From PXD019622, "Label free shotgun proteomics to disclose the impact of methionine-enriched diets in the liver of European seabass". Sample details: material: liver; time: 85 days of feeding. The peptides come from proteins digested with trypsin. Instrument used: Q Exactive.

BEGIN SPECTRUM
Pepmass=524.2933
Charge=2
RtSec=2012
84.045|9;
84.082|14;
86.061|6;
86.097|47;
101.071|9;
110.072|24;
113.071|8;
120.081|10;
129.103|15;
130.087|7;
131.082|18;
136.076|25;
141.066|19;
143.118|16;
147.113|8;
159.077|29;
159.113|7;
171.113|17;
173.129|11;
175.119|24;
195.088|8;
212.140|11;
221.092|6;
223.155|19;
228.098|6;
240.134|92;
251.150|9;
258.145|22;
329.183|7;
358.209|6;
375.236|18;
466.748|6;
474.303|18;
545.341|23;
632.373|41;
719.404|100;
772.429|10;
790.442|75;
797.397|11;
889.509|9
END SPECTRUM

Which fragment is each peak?
175.119: y1 +R, 375.236: y3 +SI, 474.303: y4 +V, 545.341: y5 +A, 632.373: y6 +S, 719.404: y7 +S, 790.442: y8 +A, 889.509: y9 +V, 159.077: b2 +GT, 258.145: b3 +V, 329.183: b4 +A, 358.209: y3-NH3, 772.429: y8-H2O, 141.066: b2-H2O, 240.134: b3-H2O, 131.082: a2, 143.118: int VA-CO, 171.113: int VA, 86.097: imm L/I

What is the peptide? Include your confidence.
{"GTVASSAVSIR": "99%"}

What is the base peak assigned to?
The m/z 719.404 peak is y7, meaning the last 7 residues (SSAVSIR), charge 1+.